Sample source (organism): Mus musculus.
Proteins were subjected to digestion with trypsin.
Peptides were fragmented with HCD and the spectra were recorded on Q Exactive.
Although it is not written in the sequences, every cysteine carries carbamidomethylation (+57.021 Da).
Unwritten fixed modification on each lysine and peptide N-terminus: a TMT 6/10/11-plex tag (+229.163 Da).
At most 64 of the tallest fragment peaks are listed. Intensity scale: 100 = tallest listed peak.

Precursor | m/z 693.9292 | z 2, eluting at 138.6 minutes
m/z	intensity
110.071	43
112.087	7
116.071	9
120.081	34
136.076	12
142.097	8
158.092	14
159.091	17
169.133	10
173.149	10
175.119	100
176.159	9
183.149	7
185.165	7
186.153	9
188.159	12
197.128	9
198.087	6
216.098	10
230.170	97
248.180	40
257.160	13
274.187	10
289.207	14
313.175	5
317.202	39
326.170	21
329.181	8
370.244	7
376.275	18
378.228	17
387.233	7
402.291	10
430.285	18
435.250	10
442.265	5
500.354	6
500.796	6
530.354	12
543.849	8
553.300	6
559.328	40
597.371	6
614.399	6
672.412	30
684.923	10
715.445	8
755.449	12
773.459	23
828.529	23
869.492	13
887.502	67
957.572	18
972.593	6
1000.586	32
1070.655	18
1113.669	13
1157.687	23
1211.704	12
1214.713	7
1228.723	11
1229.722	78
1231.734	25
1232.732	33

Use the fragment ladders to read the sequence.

The precursor ion (m/z 693.9292, charge 2+) has a neutral mass of 1385.844 Da.

From the C-terminus, the y series, with water plus one proton (19.018) as its origin:
y1 175.119: +156.101 = R
y2 274.187: +99.068 = V
y4 500.354: +226.167 = a gap consistent with L/I + L/I
y5 614.399: +114.045 = N
y6 715.445: +101.046 = T
y7 828.529: +113.084 = L/I
y8 957.572: +129.043 = E
y9 1070.655: +113.083 = L/I
Beyond the last y ion, up to the whole peptide (MH+): 316.20 = S with the terminal +229.16

b series, read from the N-terminus, starting from a proton (1.007):
b1 317.202: +316.195 = S with the terminal +229.16
b2 430.285: +113.083 = L/I
b3 559.328: +129.043 = E
b4 672.412: +113.084 = L/I
b5 773.459: +101.047 = T
b6 887.502: +114.043 = N
b7 1000.586: +113.084 = L/I
b8 1113.669: +113.083 = L/I
Delta mass, final b ion to full peptide (MH+ minus water): 255.17 = a gap, perhaps R + V

It matches SIELTNLLVR, which is 1385.845 Da by calculation. Telling L from I takes more than these masses.

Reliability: firm, 99%
Assigned peaks: 175.119 y1+; 274.187 y2+; 500.354 y4+; 614.399 y5+; 715.445 y6+; 828.529 y7+; 957.572 y8+; 1070.655 y9+; 317.202 b1+; 430.285 b2+; 559.328 b3+; 672.412 b4+; 773.459 b5+; 887.502 b6+; 1000.586 b7+; 1113.669 b8+; 158.092 y1-NH3+; 257.160 y2-NH3+; 370.244 y3-NH3+; 597.371 y5-NH3+; 755.449 b5-H2O+; 869.492 b6-H2O+; 289.207 a1+; 402.291 a2+; 972.593 a7+; 684.923 precursor-H2O++; 198.087 int TN-H2O; 216.098 int TN; 329.181 int LTN; 442.265 int LTNL; 112.087 R-NH3 immonium; 230.170 intact tag